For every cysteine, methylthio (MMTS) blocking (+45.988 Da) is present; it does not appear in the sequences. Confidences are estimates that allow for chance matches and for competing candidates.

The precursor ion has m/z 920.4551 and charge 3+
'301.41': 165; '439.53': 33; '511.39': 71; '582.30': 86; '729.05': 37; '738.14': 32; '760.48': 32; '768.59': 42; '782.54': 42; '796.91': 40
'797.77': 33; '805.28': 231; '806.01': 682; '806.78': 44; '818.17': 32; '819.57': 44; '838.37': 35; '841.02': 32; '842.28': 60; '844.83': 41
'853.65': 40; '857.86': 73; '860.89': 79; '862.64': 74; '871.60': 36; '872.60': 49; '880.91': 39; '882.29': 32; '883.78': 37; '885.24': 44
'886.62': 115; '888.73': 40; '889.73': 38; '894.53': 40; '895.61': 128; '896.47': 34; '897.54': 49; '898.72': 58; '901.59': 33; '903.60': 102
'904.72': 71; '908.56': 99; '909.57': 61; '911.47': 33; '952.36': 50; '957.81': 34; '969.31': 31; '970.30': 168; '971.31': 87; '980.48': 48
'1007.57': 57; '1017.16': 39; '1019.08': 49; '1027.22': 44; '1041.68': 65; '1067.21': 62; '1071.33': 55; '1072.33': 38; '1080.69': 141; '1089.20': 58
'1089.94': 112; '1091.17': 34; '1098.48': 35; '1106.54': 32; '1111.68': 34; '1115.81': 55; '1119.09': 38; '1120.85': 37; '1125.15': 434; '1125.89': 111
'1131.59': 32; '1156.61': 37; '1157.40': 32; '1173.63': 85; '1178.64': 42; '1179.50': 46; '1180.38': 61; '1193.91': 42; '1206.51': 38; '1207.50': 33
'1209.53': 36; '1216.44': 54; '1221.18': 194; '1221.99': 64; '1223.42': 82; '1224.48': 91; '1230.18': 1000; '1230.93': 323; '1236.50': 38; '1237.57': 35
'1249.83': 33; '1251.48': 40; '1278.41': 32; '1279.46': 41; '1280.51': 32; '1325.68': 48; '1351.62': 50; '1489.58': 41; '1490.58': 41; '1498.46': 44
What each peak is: 301.41 = y3, 511.39 = y5, 582.30 = y6, 782.54 = y8, 1098.48 = y11, 895.61 = y17++, 1017.16 = y19++, 842.28 = b7, 970.30 = b8, 1223.42 = b11, 1351.62 = b12, 1089.94 = b19++, 1125.15 = b20++, 1173.63 = b21++, 1230.18 = b22++, 886.62 = y17-H2O++, 952.36 = b8-H2O, 1221.18 = b22-H2O++, 1080.69 = b19-H2O++ or y11-H2O, 971.31 = b8 isotope
Best match: YVDTFTDQPGVQFYTTNSLAPIPGK
Chance of being right: 0.99
PTMs: none; Calculated mass: 2758.3490 Da; Mass error: -2.0 ppm; Explained intensity: 40%; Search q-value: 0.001; Organism: Bemisia tabaci; Precursor neutral mass: 2758.343 Da; Order not shown by the fragments: Y1-T6, P9-V11, F13-Y14, T15-N17, S18-L19, P23-K25

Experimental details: The sample was sourced from Bemisia tabaci. Protein cleavage by trypsin. The experiment used LTQ Orbitrap Velos as its mass spectrometer. The fragment scans are low resolution (about ±0.5 m/z).